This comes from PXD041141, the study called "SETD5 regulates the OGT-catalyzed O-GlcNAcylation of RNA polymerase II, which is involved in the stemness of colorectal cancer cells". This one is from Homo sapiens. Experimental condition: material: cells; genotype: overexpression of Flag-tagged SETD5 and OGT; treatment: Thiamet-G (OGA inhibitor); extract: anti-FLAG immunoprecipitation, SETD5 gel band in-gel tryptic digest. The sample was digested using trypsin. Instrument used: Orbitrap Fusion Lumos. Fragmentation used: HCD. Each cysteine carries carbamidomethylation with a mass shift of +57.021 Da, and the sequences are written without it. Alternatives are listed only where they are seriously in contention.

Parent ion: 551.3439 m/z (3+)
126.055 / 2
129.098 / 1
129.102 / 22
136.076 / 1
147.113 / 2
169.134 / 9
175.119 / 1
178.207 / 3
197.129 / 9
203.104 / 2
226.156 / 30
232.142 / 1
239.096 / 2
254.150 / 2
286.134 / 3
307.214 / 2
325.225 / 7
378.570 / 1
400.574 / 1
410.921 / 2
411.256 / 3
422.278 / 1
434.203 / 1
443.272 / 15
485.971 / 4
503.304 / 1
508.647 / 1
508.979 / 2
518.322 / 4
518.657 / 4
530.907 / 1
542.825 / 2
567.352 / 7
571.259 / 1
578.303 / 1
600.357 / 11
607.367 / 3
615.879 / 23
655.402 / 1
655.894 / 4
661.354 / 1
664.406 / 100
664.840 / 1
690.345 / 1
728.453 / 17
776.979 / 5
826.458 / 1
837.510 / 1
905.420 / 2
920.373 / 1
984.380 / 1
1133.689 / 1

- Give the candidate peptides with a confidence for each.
  VPKPPPAKPSRPRPK [0.99]

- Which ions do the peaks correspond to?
  147.11 y1
837.51 y7
1133.69 y10
567.35 y10^2
615.88 y11^2
664.41 y12^2
443.27 y12^3
728.45 y13^2
485.97 y13^3
776.98 y14^2
518.32 y14^3
197.13 b2
325.23 b3
422.28 b4
129.10 y1-H2O
226.16 y2-H2O
607.37 y11-NH3^2
655.40 y12-H2O^2
655.89 y12-NH3^2
307.21 b3-H2O
169.13 a2
518.66 y14^3 13C